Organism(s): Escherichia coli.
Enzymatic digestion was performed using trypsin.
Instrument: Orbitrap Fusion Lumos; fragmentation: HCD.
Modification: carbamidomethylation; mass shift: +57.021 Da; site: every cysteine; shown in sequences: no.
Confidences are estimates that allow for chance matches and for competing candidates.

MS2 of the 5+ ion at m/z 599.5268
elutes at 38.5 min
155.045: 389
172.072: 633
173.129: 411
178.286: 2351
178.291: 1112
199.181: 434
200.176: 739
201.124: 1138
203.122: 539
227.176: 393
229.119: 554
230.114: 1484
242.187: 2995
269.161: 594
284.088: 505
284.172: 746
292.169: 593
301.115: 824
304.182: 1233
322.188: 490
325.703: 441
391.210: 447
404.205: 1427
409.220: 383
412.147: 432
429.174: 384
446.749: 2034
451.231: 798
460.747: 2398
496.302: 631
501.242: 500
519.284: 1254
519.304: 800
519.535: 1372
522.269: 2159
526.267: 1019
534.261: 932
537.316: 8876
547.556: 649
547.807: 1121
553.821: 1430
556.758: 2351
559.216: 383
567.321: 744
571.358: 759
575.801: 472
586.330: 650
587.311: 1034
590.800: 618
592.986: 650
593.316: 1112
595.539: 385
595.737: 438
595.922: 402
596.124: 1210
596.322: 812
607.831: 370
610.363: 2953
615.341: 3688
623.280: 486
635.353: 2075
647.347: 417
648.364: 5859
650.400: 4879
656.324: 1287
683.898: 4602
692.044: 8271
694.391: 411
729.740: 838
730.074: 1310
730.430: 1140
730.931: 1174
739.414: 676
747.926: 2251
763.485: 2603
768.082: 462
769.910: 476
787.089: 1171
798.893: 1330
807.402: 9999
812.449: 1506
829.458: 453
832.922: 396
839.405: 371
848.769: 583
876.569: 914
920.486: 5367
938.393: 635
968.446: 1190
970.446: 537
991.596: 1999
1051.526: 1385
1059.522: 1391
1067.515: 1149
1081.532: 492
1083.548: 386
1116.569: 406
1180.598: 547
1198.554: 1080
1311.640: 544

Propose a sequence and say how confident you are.
ALHEAIGDIMVSVHTGNGSIDLIIPGVHK
Reliability: 0.99

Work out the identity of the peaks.
284.172: y2 +HK
537.316: y5 +PGV
269.161: y5++
650.400: y6 +I
325.703: y6++
763.485: y7 +I
876.569: y8 +L
991.596: y9 +D
496.302: y9++
829.458: y16++
586.330: y17+++ +V
615.341: y18+++ +S
648.364: y19+++ +V
692.044: y20+++ +M
729.740: y21+++ +I
768.082: y22+++ +D
787.089: y23+++ +G
322.188: b3 +ALH
451.231: b4 +E
522.269: b5 +A
635.353: b6 +I
807.402: b8 +GD
404.205: b8++
920.486: b9 +I
460.747: b9++
1051.526: b10 +M
526.267: b10++
575.801: b11++ +V
1059.522: b21++
595.922: p-H2O^5
596.124: p-NH3^5
172.072: internal-GN
173.129: internal-SI-CO
199.181: internal-LI-CO
201.124: internal-SI
227.176: internal-LI
229.119: internal-DI
391.210: internal-PGVH
596.322: p-NH3^5 isotope
730.074: y21+++ isotope

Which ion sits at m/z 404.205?
The ion b8++ accounts for m/z 404.205: the first 8 residues (ALHEAIGD), charge 2+.

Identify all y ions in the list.
y2, y5, y6, y7, y8, y9, y16, y17, y18, y19, y20, y21, y22 and y23.

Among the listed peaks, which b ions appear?
b3, b4, b5, b6, b8, b9, b10, b11 and b21.

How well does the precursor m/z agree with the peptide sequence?
Theoretical m/z 599.5234; mass error +5.7 ppm.